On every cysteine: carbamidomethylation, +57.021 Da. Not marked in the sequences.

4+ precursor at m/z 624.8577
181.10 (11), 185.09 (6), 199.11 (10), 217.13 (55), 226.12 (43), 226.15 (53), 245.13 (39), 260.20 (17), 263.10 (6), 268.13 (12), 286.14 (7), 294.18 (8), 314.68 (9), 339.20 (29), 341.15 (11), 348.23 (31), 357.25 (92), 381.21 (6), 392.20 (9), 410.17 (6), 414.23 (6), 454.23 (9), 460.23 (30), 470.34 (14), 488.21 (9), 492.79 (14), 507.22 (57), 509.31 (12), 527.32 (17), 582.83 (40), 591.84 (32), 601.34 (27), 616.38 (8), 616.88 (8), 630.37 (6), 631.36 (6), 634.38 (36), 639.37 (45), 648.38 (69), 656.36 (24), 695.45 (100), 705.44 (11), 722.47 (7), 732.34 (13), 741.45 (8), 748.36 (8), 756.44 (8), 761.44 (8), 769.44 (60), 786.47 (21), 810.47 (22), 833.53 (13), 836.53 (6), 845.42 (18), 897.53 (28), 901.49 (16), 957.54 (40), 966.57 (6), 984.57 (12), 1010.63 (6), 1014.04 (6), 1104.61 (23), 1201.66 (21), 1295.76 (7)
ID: GRVM[+15.9949]PVLKSPTIPFFDPQIPKL
Confidence: 0.99
Mods: oxidation on M4 | Calculated monoisotopic mass: 2495.3974 Da | Mass error: +1.7 ppm | Source protein: Beta-casein (CSN2, P05814) | Protein positions: 112-133 | Taxon: Homo sapiens | Order not shown by the fragments: G1-M4, P5-V6, P10-T11, P17-Q18, K21-L22
Ion assignments:
181.10 11 internal PT-H2O
185.09 6 internal SP
199.11 10 internal PT
217.13 55 internal PF-CO
226.12 43 internal PQ
226.15 53 internal PK
245.13 39 internal PF
260.20 17 y2
263.10 6 internal FD
268.13 12 internal SPT-H2O
286.14 7 internal SPT
294.18 8 unknown
314.68 9 unknown
339.20 29 internal PQI
341.15 11 internal DPQ
348.23 31 y6^2+
357.25 92 y3
381.21 6 unknown
392.20 9 internal PFF
410.17 6 internal FFD
414.23 6 internal KSPT
454.23 9 internal DPQI
460.23 30 b4
470.34 14 y4
488.21 9 internal FDPQ
492.79 14 b9^2+
507.22 57 internal PFFD
509.31 12 unknown
527.32 17 unknown
582.83 40 b11-H2O^2+
591.84 32 b11^2+
601.34 27 y10^2+
616.38 8 unknown
616.88 8 unknown
630.37 6 unknown
631.36 6 unknown
634.38 36 unknown
639.37 45 b12-H2O^2+
648.38 69 b12^2+
656.36 24 b6
695.45 100 y6
705.44 11 b7-CH4SO
722.47 7 unknown
732.34 13 internal PFFDPQ
741.45 8 a7
748.36 8 unknown
756.44 8 unknown
761.44 8 b14-H2O^2+
769.44 60 b7
786.47 21 unknown
810.47 22 y7
833.53 13 b8-CH4SO
836.53 6 unknown
845.42 18 unknown
897.53 28 b8
901.49 16 b16^2+
957.54 40 y8
966.57 6 b9-H2O
984.57 12 b9
1010.63 6 unknown
1014.04 6 b18^2+
1104.61 23 y9
1201.66 21 y10
1295.76 7 b12

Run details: The specimen is from Homo sapiens. The method of fragmentation was HCD.